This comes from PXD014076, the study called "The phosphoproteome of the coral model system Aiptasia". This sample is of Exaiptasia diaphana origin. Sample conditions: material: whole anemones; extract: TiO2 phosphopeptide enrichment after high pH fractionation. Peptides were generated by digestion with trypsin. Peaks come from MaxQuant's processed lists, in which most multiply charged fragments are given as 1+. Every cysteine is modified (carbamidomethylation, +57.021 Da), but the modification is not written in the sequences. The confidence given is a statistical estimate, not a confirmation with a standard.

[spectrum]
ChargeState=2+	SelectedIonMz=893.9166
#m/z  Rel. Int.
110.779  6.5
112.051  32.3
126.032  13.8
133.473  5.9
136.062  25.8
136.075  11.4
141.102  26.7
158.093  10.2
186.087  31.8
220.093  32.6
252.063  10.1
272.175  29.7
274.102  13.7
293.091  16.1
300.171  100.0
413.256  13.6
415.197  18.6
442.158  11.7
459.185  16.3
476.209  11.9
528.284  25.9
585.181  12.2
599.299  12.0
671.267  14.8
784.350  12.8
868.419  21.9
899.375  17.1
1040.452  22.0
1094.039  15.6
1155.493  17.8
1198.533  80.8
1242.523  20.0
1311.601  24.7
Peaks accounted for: y2 (220.093), y5 (476.209), b2 (300.171), b3 (413.256), b4 (528.284), b7 (868.419), b10 (1198.533), b11 (1311.601), y3-NH3 (274.102), y5-NH3 (459.185), y12-NH3 (1242.523), a2 (272.175), int AN-CO (158.093), int AN (186.087), int WLD (415.197), int PNESNE (671.267)
Top hit: IWLDPNESNEIANANS
How sure: high, 90%
Theoretical neutral mass: 1785.8170 Da | Error: +0.9 ppm | Share of listed intensity explained: 63% | Cleavages seen: 7 of 15 | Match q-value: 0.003 | Protein's organism: Exaiptasia diaphana | Termini: one end was not made by the enzyme | Stretches of unproven order: I1-W2, P5-E7, S8-E10, A12-A14, N15-S16